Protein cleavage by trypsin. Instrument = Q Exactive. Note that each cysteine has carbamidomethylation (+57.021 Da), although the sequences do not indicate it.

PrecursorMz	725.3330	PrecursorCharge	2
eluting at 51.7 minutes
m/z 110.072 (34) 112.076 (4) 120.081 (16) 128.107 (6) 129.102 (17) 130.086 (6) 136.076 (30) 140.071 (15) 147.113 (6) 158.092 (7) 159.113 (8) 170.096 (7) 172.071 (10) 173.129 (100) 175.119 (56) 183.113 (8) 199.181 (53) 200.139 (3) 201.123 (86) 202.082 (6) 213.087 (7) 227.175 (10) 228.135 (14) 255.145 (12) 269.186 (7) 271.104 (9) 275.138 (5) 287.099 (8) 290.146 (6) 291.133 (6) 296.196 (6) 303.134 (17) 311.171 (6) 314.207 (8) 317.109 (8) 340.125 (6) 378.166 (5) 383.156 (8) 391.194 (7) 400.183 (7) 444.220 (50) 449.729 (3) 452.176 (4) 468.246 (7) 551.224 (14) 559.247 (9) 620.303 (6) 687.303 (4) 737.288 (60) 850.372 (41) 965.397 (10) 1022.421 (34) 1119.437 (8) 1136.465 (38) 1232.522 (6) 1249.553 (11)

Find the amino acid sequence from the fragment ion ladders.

The neutral mass of the precursor (m/z 725.3330, 2+) is 1448.651 Da.

Starting from water plus a proton (19.018), the y series reads from the C-terminus:
y1 175.119: +156.101 = R
y2 290.146: +115.027 = D
y3 391.194: +101.048 = T
y4 551.224: +160.030 = C(+57.02)
y 737.288: +186.064 = tentatively W, or A + D, or E + G, order unknown
y 850.372: +113.084 = L/I
y 965.397: +115.025 = D
y 1022.421: +57.024 = G
y 1136.465: +114.044 = N
y 1249.553: +113.088 = L/I
Delta mass, final y ion to intact peptide (MH+): 200.11 = tentatively L/I + S, or T + V, order unknown

b ladder as read from the N-terminus, with a proton (1.007) as the base:
b2 201.123: +200.116 = tentatively L/I + S, or T + V, order unknown
b3 314.207: +113.084 = L/I

From these steps alone: <gap 200.116>LNGDL<gap 186.064>CTDR. Any L could be I.

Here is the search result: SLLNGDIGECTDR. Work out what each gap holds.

200.116: SL, 200.116 by calculation
186.064: GE, 186.064 by calculation
Peptide mass: 1448.657 Da (calculated).

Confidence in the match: highly likely, 90%
Interpreted peaks: 158.092 = y1-NH3 | 172.071 = internal NG | 173.129 = a2 | 175.119 = y1 | 183.113 = b2-H2O | 199.181 = internal LL-CO | 200.139 = internal LN-CO | 201.123 = b2 | 227.175 = internal LL | 228.135 = internal LN | 287.099 = internal NGD | 290.146 = y2 | 296.196 = b3-H2O | 314.207 = b3 | 391.194 = y3 | 400.183 = internal LNGD | 468.246 = b5-NH3 | 551.224 = y4 | 737.288 = y6 | 850.372 = y7 | 965.397 = y8 | 1022.421 = y9 | 1119.437 = y10-NH3 | 1136.465 = y10 | 1232.522 = y11-NH3 | 1249.553 = y11